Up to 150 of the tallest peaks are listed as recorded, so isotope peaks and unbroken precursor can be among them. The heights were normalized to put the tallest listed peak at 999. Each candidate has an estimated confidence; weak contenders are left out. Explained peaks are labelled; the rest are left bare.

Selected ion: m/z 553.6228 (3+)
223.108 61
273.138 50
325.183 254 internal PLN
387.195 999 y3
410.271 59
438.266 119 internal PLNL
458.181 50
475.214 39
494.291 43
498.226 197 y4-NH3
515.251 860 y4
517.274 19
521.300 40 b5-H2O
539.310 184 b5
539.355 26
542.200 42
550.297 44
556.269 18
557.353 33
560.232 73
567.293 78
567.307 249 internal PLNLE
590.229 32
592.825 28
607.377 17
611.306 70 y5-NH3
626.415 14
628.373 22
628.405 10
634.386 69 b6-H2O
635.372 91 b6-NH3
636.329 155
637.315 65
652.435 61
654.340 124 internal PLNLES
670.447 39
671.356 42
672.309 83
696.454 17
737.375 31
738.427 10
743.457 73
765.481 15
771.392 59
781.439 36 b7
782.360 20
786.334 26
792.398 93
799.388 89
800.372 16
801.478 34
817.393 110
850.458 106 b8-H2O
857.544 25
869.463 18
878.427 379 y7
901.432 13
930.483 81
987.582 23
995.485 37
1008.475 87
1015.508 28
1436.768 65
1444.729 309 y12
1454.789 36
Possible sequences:
* LTPLNLESYLQPDR [0.90]
Precursor error: -12.6 ppm | Bonds covered: 5 of 13 | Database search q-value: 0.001 | From protein: Laccase BP76 (A0A0S3AND7) | Location: 20-33 | Measured neutral mass: 1657.847 Da | Termini: one end was not made by the enzyme

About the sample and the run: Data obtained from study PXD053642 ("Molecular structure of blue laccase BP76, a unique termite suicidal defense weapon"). Sample organism: Neocapritermes taracua. The sample: material: purified blue laccase BP76 protein; extract: LysC and trypsin digest. The proteins underwent trypsin digestion. Note that the instrument was timsTOF SCP.